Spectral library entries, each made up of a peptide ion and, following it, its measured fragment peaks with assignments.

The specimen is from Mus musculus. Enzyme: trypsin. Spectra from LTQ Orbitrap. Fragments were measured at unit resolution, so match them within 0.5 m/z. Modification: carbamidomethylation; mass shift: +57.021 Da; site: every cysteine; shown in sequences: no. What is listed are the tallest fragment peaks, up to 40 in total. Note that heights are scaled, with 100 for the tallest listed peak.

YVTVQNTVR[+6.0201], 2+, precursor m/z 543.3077
190.16 = 3
235.27 = 24 "a2"
263.09 = 15 "b2"
280.36 = 2
346.27 = 2
364.21 = 4
381.34 = 2 "y3"
403.30 = 3
412.25 = 9 "y7^2"
445.04 = 10
462.92 = 4
495.28 = 11 "y4"
506.53 = 5
507.40 = 4
510.65 = 2
520.55 = 2
521.48 = 2
524.37 = 3
525.14 = 9
525.77 = 4
527.95 = 2
533.71 = 38
534.56 = 76 "prec-18^2"
573.20 = 2 "b5-18"
623.18 = 29 "y5"
624.18 = 3 "y5 13C"
722.39 = 15 "y6"
784.08 = 2
805.35 = 2
806.35 = 4
823.24 = 100 "y7"
824.31 = 5 "y7 13C"
827.28 = 7
828.39 = 3
887.34 = 2 "b8-18"
904.76 = 2
931.28 = 2
932.36 = 2
956.26 = 7
957.38 = 4
Probability correct: 0.99

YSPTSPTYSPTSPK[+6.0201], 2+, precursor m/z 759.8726
500.15 = 4
518.32 = 7
526.78 = 6
535.65 = 4
536.38 = 5 "b5"
616.72 = 2
622.46 = 5 "y6"
625.26 = 2
625.96 = 12 "y12-18^2"
634.18 = 20
634.93 = 100 "y12^2"
669.27 = 1
678.43 = 4 "y13^2"
706.92 = 2
711.68 = 2
712.47 = 2
713.76 = 2
714.73 = 1
716.41 = 4 "b7-18"
723.13 = 1
723.92 = 2
728.71 = 2
737.90 = 2
741.40 = 5
742.16 = 11
744.89 = 2
746.10 = 3
750.72 = 22 "prec-18^2"
804.26 = 2
879.31 = 1
897.43 = 2 "b8"
903.40 = 5
904.25 = 2
983.44 = 45 "y9"
984.52 = 2
1070.03 = 2
1070.74 = 7 "y10"
1171.70 = 2 "y11"
1268.73 = 3 "y12"
1269.63 = 2
Probability correct: 0.99